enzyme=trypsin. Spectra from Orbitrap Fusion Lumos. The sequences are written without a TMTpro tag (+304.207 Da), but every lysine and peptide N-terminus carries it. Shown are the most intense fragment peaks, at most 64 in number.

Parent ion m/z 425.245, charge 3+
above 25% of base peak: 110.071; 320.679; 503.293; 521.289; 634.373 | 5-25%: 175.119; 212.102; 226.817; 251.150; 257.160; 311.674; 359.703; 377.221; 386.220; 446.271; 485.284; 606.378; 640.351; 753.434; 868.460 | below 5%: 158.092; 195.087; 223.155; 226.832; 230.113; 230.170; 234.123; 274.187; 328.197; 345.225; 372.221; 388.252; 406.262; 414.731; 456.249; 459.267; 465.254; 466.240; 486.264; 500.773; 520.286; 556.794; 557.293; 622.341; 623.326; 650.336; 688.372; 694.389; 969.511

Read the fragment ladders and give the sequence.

Precursor (3+) at m/z 425.245: neutral mass 1272.713 Da.

The y series goes from the C-terminus, and its starting value is water plus a proton (19.018):
y1 175.119: +156.101 = R
y2 274.187: +99.068 = V
y3 345.225: +71.038 = A
y4 446.271: +101.046 = T
y5 503.293: +57.022 = G
y6 640.351: +137.058 = H
y7 753.434: +113.083 = L/I
y8 868.460: +115.026 = D
Interval from the last y ion to the full peptide (MH+): 405.26 = T with the terminal +304.21

For the b series, read from the N-terminus and start from a proton (1.007):
b1 406.262: +405.255 = T with the terminal +304.21
b2 521.289: +115.027 = D
b3 634.373: +113.084 = L/I

The peptide assignment is TDLHGTAVR, for which the calculated mass is 1272.711 Da. Telling L from I takes more than these masses.

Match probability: 0.99
Peak annotations: y5 = 503.293; b2 = 521.289; immonium H = 110.071; y6²⁺ = 320.679; b3 = 634.373; y6 = 640.351; y1 = 175.119; y4 = 446.271; y5-H2O = 485.284; a3 = 606.378; y8 = 868.460; y7 = 753.434; internal LH = 251.150; y6-H2O²⁺ = 311.674; internal GTA-H2O = 212.102; y2-NH3 = 257.160; y7²⁺ = 377.221; b4²⁺ = 386.220; b1 = 406.262; y3 = 345.225; b5²⁺ = 414.731; internal HG = 195.087; y1-NH3 = 158.092; internal LH-CO = 223.155; y5-NH3 = 486.264; y3-NH3 = 328.197; b6²⁺ = 465.254; b6-H2O²⁺ = 456.249; internal GTA = 230.113; b7²⁺ = 500.773; y6-H2O = 622.341; y6-NH3 = 623.326; y2 = 274.187